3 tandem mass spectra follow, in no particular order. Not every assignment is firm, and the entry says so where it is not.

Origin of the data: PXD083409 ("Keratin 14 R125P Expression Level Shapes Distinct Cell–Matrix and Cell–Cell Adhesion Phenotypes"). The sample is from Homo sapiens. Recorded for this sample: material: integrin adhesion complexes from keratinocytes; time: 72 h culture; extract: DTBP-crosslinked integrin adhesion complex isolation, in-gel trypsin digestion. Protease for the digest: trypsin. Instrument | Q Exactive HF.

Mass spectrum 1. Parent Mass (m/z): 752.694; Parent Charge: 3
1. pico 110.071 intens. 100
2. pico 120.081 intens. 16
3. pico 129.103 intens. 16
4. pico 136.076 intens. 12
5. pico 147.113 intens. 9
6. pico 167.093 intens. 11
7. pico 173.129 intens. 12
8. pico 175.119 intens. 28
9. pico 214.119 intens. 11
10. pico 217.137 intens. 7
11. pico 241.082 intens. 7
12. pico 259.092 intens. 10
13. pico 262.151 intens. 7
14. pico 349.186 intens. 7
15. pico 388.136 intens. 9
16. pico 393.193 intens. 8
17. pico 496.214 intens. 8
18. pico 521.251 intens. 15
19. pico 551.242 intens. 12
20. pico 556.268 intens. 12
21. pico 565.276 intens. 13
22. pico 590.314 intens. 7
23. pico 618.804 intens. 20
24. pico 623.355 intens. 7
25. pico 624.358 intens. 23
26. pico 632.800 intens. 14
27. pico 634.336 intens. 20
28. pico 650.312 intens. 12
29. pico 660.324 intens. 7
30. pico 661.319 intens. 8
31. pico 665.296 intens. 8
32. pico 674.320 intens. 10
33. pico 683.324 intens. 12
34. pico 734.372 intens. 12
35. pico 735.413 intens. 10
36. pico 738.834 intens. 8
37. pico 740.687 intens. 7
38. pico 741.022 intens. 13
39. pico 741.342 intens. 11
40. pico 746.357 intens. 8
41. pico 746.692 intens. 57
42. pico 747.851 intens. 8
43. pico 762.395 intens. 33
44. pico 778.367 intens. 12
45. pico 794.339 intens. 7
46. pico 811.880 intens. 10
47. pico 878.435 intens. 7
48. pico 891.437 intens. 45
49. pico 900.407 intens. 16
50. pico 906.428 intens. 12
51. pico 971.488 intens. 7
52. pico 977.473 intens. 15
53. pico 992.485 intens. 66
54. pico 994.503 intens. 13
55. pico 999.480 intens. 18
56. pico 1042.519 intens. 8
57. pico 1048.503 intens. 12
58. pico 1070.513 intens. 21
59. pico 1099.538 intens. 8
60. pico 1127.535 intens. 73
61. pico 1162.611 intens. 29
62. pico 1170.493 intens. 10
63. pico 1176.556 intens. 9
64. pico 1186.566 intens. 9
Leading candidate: [Formyl]-TEELNREVAGHTEQLQMSR
Estimated confidence: 80%
Alternative assignments: T[Formyl]EELNREVAGHTEQLQMSR (prob. 5%)
From protein: Keratin, type I cytoskeletal 19 (KRT19, P08727)
Peak assignments (top candidate): 110.071 = imm H | 1127.535 = b10 | 992.485 = y8 | 746.692 = parent-H2O+++ | 891.437 = y7 | 762.395 = y6 | 175.119 = y1 | 1070.513 = b9 | 634.336 = y5 | 999.480 = b8 | 900.407 = b7 | 521.251 = y4 | 632.800 = b11++ | 565.276 = y9++ | 556.268 = y9-H2O++ | 683.324 = b12++ | 259.092 = b2 | 674.320 = b12-H2O++ | 811.880 = b14++ | 388.136 = b3 | 1186.566 = y10 | 747.851 = b13++ | 1099.538 = a10 | 738.834 = b13-H2O++ | 496.214 = internal-HTEQ | 1042.519 = a9 | 393.193 = y3 | 878.435 = y15++ | 262.151 = y2 | 241.082 = b2-H2O

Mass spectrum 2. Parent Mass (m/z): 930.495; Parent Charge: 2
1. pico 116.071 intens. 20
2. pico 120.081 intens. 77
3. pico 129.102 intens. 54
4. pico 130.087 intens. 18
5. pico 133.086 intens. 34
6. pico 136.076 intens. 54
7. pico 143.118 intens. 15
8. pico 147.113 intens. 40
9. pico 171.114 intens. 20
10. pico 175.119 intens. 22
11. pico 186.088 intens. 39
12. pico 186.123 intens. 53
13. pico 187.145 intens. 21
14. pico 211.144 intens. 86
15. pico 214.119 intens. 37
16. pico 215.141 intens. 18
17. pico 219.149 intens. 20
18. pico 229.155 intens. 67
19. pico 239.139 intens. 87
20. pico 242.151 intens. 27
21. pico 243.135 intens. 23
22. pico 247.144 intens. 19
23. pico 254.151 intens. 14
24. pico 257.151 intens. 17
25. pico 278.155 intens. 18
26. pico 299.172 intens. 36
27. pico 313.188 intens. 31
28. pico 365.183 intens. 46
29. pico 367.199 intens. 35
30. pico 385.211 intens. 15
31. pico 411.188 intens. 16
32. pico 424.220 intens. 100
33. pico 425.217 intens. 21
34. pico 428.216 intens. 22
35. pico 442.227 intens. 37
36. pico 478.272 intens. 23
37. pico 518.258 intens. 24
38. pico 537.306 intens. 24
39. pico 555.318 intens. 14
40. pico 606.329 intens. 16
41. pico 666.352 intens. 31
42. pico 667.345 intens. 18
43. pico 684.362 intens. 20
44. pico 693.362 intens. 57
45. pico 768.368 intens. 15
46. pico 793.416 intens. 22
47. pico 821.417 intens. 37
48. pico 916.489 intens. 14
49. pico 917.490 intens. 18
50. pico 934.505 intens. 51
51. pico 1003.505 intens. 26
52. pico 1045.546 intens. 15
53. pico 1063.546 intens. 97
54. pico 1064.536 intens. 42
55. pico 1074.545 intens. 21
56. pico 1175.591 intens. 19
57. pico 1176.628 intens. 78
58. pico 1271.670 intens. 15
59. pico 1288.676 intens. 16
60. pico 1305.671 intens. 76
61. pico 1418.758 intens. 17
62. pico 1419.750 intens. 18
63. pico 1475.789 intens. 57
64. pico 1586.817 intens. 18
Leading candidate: [Acetyl]-TLQGLEIELQSQLSMK
Estimated confidence: 35%
Alternative assignments: [Acetyl]-TIQGLEIELQSQLSMK (prob. 35%); none of these (prob. 30%)
Peak assignments (top candidate): 424.220 = b4-H2O | 1063.546 = y9 | 239.139 = b2-H2O | 1176.628 = y10 | 1305.671 = y11 | 229.155 = a2 | 693.362 = y6 | 1475.789 = y13 | 129.102 = y1-H2O | 934.505 = y8 | 365.183 = y3 | 147.113 = y1 | 186.088 = internal-QG | 821.417 = y7 | 442.227 = b4 | 299.172 = internal-LQG | 367.199 = b3-H2O | 666.352 = b6-H2O | 242.151 = internal-LQ | 537.306 = b5-H2O | 478.272 = y4 | 243.135 = internal-LE | 793.416 = y14-H2O++ | 428.216 = internal-QGLE | 684.362 = b6 | 116.071 = a1 | 171.114 = internal-GL | 917.490 = y8-NH3 | 130.087 = y1-NH3 | 1586.817 = y14-NH3 | 278.155 = y2 | 215.141 = internal-LE-CO | 1419.750 = y12 isotope | 1418.758 = y12 | 257.151 = b2 | 606.329 = y5 | 1045.546 = y9-H2O | 143.118 = internal-GL-CO | 385.211 = b3 | 916.489 = y8-H2O | 555.318 = b5

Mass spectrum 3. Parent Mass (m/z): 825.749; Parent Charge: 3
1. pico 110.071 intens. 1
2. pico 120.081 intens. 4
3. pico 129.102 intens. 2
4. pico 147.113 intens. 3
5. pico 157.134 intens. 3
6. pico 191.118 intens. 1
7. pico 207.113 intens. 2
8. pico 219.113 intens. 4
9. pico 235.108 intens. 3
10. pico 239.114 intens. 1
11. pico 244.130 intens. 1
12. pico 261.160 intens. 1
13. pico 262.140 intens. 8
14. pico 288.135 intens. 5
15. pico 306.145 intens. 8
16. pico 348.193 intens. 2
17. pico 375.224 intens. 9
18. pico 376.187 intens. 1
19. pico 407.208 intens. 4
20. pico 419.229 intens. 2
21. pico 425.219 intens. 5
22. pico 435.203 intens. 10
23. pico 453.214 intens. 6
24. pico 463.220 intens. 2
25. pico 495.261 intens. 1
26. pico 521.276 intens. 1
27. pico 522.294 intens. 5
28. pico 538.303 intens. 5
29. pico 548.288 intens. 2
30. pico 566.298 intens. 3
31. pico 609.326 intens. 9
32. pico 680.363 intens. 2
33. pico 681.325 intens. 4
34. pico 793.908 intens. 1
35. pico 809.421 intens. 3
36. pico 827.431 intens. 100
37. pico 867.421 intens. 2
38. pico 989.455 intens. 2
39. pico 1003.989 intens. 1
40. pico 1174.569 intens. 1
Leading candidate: AIGGGLSSVGGGSSTIK[Carbamidomethyl]YTTTSSSSR
Estimated confidence: 40%
Alternative assignments: none of these (prob. 60%)
Peak assignments: 538.303 = b7-H2O | 157.134 = a2 | 867.421 = y17++ | 989.455 = y9 | 1174.569 = y10 | 1003.989 = y20++